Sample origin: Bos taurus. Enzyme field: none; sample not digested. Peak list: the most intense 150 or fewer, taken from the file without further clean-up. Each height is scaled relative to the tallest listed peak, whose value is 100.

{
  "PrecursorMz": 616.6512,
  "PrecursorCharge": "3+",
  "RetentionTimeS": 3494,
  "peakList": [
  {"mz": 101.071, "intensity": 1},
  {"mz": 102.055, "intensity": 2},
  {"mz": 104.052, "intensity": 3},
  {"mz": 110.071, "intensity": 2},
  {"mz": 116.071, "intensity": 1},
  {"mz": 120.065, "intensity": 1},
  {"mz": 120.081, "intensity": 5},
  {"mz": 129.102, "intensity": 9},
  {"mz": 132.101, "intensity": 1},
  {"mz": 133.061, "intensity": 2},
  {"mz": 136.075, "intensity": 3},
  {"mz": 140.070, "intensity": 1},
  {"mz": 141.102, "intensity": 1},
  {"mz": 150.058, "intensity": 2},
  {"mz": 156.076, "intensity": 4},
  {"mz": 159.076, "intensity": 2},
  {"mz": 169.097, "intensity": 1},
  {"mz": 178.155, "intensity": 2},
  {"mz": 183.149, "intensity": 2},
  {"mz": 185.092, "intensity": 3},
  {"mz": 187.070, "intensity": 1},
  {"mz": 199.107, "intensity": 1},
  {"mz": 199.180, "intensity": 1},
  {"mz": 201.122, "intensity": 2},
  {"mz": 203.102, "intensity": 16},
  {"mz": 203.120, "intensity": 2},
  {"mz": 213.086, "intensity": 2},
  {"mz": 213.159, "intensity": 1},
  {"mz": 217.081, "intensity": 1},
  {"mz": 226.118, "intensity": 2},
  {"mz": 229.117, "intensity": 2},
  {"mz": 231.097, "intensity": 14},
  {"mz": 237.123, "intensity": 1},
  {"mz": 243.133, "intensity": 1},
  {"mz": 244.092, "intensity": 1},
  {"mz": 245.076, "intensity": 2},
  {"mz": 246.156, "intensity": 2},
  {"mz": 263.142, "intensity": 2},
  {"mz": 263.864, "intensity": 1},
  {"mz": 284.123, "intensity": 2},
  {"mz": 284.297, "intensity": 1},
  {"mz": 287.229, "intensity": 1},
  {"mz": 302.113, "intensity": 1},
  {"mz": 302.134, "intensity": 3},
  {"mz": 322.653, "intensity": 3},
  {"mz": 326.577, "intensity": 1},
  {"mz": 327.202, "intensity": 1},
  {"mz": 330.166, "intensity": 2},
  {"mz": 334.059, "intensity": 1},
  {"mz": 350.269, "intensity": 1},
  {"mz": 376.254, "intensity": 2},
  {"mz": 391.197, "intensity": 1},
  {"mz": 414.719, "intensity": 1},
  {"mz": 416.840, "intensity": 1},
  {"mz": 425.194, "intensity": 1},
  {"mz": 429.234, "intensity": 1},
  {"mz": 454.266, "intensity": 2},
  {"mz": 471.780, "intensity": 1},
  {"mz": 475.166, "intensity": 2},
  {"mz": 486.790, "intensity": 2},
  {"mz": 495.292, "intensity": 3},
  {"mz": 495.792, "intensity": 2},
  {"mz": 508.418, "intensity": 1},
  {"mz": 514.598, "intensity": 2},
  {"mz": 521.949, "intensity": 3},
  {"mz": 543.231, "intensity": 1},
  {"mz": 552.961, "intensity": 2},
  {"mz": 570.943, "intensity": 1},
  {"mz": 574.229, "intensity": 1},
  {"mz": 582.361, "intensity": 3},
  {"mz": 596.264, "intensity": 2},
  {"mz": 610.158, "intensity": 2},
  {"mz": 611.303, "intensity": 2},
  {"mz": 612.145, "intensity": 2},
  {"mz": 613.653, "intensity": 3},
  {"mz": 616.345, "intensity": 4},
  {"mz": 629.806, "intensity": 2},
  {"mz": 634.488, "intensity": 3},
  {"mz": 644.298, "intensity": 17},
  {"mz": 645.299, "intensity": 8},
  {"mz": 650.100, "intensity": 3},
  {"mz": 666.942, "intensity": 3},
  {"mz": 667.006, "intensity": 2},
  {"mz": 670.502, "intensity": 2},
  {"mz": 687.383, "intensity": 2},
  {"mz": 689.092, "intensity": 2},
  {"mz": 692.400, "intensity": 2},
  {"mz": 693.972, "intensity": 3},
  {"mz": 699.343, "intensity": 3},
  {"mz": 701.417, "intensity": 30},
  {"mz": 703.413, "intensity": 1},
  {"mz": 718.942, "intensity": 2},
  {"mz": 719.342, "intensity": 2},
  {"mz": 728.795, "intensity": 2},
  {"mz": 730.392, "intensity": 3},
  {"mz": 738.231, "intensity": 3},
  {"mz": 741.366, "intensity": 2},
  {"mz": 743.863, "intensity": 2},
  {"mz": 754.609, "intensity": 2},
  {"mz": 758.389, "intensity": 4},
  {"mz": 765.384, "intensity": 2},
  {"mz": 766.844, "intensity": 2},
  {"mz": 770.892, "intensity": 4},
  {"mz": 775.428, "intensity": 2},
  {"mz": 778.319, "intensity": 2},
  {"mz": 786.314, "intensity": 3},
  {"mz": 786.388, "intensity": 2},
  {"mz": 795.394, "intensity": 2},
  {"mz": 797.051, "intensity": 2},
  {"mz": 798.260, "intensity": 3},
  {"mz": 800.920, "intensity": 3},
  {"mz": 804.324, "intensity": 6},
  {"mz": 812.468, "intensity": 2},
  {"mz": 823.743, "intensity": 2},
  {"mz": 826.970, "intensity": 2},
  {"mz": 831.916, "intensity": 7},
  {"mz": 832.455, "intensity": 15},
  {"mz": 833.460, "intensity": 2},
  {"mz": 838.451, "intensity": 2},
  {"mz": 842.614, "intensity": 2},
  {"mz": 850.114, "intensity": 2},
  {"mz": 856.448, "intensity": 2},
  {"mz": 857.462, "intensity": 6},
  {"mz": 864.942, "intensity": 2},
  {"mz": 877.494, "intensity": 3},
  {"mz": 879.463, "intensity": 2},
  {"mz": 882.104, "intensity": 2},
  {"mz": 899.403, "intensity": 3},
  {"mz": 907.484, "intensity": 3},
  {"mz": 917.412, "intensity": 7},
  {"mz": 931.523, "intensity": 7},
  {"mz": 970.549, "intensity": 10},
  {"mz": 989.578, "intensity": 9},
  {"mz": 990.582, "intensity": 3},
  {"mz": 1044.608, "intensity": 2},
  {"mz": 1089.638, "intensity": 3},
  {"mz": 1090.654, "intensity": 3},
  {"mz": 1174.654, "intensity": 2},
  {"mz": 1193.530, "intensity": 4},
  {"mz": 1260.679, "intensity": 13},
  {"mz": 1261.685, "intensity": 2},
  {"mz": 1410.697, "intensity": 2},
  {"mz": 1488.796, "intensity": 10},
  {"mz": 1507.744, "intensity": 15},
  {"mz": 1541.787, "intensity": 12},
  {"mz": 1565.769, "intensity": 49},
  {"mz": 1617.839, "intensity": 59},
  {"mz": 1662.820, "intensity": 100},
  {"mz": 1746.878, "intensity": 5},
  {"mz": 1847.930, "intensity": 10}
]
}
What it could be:
1. TEEDISELVMPIDKKT: 99%
Error: +4.5 ppm; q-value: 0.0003; Precursor neutral mass: 1846.932 Da; Residues the ladder does not order: S6-E7, P11-D13
Peak identities: 120.07 -> y1; 376.25 -> y3; 701.42 -> y6; 832.46 -> y7; 931.52 -> y8; 1044.61 -> y9; 1260.68 -> y11; 687.38 -> y12(2+); 1488.80 -> y13; 1617.84 -> y14; 1746.88 -> y15; 231.10 -> b2; 475.17 -> b4; 804.32 -> b7; 917.41 -> b8; 864.94 -> b15(2+); 102.06 -> y1-H2O; 116.07 -> y2-NH3(2+); 213.09 -> b2-H2O; 786.31 -> b7-H2O; 899.40 -> b8-H2O; 203.10 -> a2; 1847.93 -> precursor; 330.17 -> int(ISE); 429.23 -> int(SELV); 454.27 -> int(PIDK); 582.36 -> int(PIDKK); 104.05 -> imm. M; 833.46 -> y7 M+1; 1261.69 -> y11 M+1